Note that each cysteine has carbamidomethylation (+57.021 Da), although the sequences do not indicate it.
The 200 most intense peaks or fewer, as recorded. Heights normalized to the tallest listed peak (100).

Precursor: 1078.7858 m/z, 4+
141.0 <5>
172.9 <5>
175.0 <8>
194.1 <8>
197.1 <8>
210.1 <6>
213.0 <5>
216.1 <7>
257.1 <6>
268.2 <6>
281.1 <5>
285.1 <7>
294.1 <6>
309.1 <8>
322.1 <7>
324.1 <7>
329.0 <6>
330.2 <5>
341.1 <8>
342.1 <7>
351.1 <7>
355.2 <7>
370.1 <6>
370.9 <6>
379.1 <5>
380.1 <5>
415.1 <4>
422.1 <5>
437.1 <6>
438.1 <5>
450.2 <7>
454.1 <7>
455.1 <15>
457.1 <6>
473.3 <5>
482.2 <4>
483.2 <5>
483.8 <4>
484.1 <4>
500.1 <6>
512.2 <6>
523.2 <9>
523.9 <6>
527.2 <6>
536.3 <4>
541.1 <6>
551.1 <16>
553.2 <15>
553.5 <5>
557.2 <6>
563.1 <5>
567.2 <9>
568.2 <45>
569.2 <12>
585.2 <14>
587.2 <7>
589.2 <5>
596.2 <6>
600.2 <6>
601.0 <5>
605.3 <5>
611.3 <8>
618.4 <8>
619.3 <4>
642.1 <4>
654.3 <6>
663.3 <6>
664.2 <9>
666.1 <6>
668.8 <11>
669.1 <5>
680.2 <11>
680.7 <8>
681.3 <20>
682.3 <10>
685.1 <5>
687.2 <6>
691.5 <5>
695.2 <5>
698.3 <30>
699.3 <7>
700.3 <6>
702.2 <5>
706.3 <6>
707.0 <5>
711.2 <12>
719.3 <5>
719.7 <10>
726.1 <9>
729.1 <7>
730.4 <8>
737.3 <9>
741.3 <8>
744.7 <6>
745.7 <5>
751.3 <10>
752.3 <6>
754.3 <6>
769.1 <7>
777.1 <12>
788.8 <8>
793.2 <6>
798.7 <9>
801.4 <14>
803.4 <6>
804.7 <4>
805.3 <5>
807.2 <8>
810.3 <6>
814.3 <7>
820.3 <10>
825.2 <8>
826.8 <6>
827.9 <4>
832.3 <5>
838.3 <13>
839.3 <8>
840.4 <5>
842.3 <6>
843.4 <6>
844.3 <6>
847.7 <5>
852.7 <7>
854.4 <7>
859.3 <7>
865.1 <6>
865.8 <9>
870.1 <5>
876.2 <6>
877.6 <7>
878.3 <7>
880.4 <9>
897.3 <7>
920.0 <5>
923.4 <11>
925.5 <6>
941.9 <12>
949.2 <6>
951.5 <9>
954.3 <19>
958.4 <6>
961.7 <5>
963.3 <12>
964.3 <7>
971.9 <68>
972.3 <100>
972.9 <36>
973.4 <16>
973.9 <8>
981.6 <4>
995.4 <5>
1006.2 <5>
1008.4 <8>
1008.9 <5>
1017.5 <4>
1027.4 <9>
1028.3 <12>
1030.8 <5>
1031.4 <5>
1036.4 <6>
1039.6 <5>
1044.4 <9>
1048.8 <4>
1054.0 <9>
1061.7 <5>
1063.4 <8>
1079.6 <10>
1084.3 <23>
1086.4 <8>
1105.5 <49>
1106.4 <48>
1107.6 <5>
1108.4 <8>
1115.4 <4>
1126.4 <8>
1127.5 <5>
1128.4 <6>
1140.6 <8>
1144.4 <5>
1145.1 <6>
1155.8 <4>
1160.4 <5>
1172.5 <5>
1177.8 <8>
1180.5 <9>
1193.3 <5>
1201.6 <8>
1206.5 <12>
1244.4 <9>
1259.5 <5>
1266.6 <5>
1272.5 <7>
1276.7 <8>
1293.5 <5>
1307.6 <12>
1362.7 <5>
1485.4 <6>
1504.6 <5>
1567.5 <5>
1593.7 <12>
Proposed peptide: QQTNIIPQTAESQTNSVEETVAPPVGPSTTTPQETVTQFR
Assignment confidence: 90%
Mods: none | Theoretical neutral mass: 4311.1143 Da | Precursor mass error: -0.0 ppm | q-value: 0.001 | Source protein: DUF3134 domain-containing protein (Tery_4590, Q10W08) | Protein positions: 5-44
Marked peaks:
ion	m/z
y1	175.0
y2	322.1
y3	450.2
b4-NH3	455.1
y4	551.1
y9++	553.2
b5-H2O	567.2
b5-NH3	568.2
b5-NH3 isotope	569.2
b5	585.2
b6-H2O	680.2
b6-NH3	681.3
b6-NH3 isotope	682.3
b6	698.3
b6 isotope	699.3
y6	751.3
y6 isotope	752.3
y7	880.4
b8	923.4
y18++	972.3
y8	1008.4
y9	1105.5
y10	1206.5
b12-H2O	1293.5
y11	1307.6

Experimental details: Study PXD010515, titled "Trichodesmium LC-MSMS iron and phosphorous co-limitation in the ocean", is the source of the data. The sample under study is from Trichodesmium erythraeum IMS101. Recorded for this sample: strain: IMS101. The digest was prepared with trypsin. The mass spectrometer used for acquisition was Orbitrap Fusion. Fragment masses are of low resolution, good to about 0.5 m/z.